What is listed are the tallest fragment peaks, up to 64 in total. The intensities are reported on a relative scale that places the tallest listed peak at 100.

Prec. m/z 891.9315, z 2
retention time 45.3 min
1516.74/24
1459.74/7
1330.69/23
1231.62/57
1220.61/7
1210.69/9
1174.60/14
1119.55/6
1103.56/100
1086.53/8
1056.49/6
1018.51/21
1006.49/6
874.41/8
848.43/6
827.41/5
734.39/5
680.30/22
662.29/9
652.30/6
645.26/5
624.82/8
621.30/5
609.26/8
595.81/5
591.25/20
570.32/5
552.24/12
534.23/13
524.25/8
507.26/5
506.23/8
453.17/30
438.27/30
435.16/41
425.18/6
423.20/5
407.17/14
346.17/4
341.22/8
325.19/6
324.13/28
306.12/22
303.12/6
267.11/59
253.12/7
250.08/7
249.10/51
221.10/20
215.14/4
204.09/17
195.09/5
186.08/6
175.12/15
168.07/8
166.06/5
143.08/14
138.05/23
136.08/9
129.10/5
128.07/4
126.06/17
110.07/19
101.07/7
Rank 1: EHGEVGAPSANLNNAFR
P(correct): 99%
Formula: C75H115N25O26
Precursor mass error: +2.2 ppm
Intensity explained: 68%
Cleavages seen: 13 of 16
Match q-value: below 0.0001
Observed mass: 1781.848 Da
Annotation:
1516.74/24 y15
1459.74/7 y14
1330.69/23 y13
1231.62/57 y12
1220.61/7 unassigned
1210.69/9 unassigned
1174.60/14 y11
1119.55/6 unassigned
1103.56/100 y10
1086.53/8 y10-NH3
1056.49/6 unassigned
1018.51/21 unassigned
1006.49/6 y9
874.41/8 unassigned
848.43/6 y7
827.41/5 y16++
734.39/5 y6
680.30/22 b7
662.29/9 b7-H2O
652.30/6 a7
645.26/5 unassigned
624.82/8 unassigned
621.30/5 y5
609.26/8 b6
595.81/5 unassigned
591.25/20 b6-H2O
570.32/5 unassigned
552.24/12 b5
534.23/13 b5-H2O
524.25/8 a5
507.26/5 y4
506.23/8 unassigned
453.17/30 b4
438.27/30 unassigned
435.16/41 b4-H2O
425.18/6 a4
423.20/5 int. HGEV
407.17/14 unassigned
346.17/4 unassigned
341.22/8 unassigned
325.19/6 int. VGAP
324.13/28 b3
306.12/22 b3-H2O
303.12/6 unassigned
267.11/59 b2
253.12/7 unassigned
250.08/7 unassigned
249.10/51 b2-H2O
221.10/20 unassigned
215.14/4 unassigned
204.09/17 unassigned
195.09/5 int. HG
186.08/6 unassigned
175.12/15 y1
168.07/8 unassigned
166.06/5 unassigned
143.08/14 unassigned
138.05/23 unassigned
136.08/9 unassigned
129.10/5 unassigned
128.07/4 unassigned
126.06/17 unassigned
110.07/19 H immonium
101.07/7 unassigned

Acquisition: This one is from Drosophila melanogaster. Digestion enzyme: trypsin. Setup: Q Exactive, HCD.